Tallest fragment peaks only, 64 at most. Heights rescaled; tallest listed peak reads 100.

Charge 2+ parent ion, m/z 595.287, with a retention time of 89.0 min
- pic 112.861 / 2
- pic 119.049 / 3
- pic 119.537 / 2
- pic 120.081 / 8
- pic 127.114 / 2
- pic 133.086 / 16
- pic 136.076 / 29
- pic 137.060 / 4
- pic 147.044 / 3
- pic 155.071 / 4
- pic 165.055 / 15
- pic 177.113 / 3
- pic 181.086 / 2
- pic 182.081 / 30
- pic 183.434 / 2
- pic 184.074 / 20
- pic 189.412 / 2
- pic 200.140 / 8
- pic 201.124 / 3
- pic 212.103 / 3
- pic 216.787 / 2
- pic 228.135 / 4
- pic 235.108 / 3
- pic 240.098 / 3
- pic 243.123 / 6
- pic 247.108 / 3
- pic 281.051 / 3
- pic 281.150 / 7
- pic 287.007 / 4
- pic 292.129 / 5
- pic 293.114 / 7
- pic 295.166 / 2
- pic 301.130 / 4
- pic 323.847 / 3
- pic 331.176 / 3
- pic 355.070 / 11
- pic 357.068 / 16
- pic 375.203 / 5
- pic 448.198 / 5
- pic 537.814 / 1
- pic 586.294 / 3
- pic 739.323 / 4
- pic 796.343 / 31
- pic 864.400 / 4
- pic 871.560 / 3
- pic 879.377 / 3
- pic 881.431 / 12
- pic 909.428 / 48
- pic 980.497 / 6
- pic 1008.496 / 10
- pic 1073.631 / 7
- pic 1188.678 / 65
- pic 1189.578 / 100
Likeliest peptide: YHFYQGLVY (secure, 99%)
Formula: C60H76N12O14
Bonds covered: 6 of 8
Taxon: Homo sapiens
Observed mass: 1188.559 Da
Annotated peaks:
- pic 112.861 / 2 (unknown)
- pic 119.049 / 3 (unknown)
- pic 119.537 / 2 (unknown)
- pic 120.081 / 8 (imm F)
- pic 127.114 / 2 (unknown)
- pic 133.086 / 16 (unknown)
- pic 136.076 / 29 (imm Y)
- pic 137.060 / 4 (unknown)
- pic 147.044 / 3 (unknown)
- pic 155.071 / 4 (unknown)
- pic 165.055 / 15 (unknown)
- pic 177.113 / 3 (unknown)
- pic 181.086 / 2 (unknown)
- pic 182.081 / 30 (y1)
- pic 183.434 / 2 (unknown)
- pic 184.074 / 20 (unknown)
- pic 189.412 / 2 (unknown)
- pic 200.140 / 8 (unknown)
- pic 201.124 / 3 (unknown)
- pic 212.103 / 3 (unknown)
- pic 216.787 / 2 (unknown)
- pic 228.135 / 4 (unknown)
- pic 235.108 / 3 (unknown)
- pic 240.098 / 3 (unknown)
- pic 243.123 / 6 (unknown)
- pic 247.108 / 3 (unknown)
- pic 281.051 / 3 (unknown)
- pic 281.150 / 7 (y2)
- pic 287.007 / 4 (unknown)
- pic 292.129 / 5 (unknown)
- pic 293.114 / 7 (unknown)
- pic 295.166 / 2 (unknown)
- pic 301.130 / 4 (b2)
- pic 323.847 / 3 (unknown)
- pic 331.176 / 3 (unknown)
- pic 355.070 / 11 (unknown)
- pic 357.068 / 16 (unknown)
- pic 375.203 / 5 (unknown)
- pic 448.198 / 5 (b3)
- pic 537.814 / 1 (unknown)
- pic 586.294 / 3 (unknown)
- pic 739.323 / 4 (b5)
- pic 796.343 / 31 (b6)
- pic 864.400 / 4 (unknown)
- pic 871.560 / 3 (unknown)
- pic 879.377 / 3 (unknown)
- pic 881.431 / 12 (a7)
- pic 909.428 / 48 (b7)
- pic 980.497 / 6 (a8)
- pic 1008.496 / 10 (b8)
- pic 1073.631 / 7 (unknown)
- pic 1188.678 / 65 (unknown)
- pic 1189.578 / 100 (prec)

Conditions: This sample is of Homo sapiens origin. The sample: material: primary tumor tissue (colon); clinical group: colorectal adenocarcinoma; extract: HLA class I peptides (W6/32 immunoprecipitation). Take into account that no protease digestion was applied to these peptides. The instrument in this experiment was Orbitrap Ascend.